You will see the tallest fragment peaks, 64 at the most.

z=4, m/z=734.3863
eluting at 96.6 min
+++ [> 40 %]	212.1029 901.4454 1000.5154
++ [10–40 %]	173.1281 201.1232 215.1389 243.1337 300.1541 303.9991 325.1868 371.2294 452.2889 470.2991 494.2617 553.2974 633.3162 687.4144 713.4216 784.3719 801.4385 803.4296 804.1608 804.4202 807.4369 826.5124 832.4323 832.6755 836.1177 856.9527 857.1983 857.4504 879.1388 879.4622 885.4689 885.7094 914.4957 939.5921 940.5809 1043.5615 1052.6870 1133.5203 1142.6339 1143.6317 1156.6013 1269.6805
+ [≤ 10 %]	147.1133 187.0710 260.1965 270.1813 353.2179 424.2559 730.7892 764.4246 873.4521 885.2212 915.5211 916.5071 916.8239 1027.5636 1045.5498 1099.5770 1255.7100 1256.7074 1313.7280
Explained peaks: {"y1 +K": 147.1133, "y2 +I": 260.1965, "y6": 713.4216, "y7 +L": 826.5124, "y8 +L": 939.5921, "y8²⁺": 470.2991, "y9 +L": 1052.6870, "y12²⁺ +PSH": 687.4144, "y22³⁺": 836.1177, "y23³⁺ +E": 879.1388, "y24³⁺ +L": 916.8239, "b2 +AD": 187.0710, "b3 +L": 300.1541}
Proposed sequence: ADLESESFRPNLSDPSHLLLPDQIIK (90%)
Elemental formula: C130H208N34O43
Monoisotopic mass: 2933.5135 Da
Mass error: +0.9 ppm
Cleavages seen: 10 of 25
From protein: Oxidation resistance protein 1 (OXR1, A5PKL1)
Location: 695-720
Order taken from the database: A1-D2, S5-D14, P15-H17, P21-I24

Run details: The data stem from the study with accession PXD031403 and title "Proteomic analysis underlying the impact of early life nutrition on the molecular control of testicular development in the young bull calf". This sample is of Bos taurus origin. Sample details: material: testes parenchyma. Digested with trypsin. Acquisition details: instrument Q Exactive, fragmentation HCD.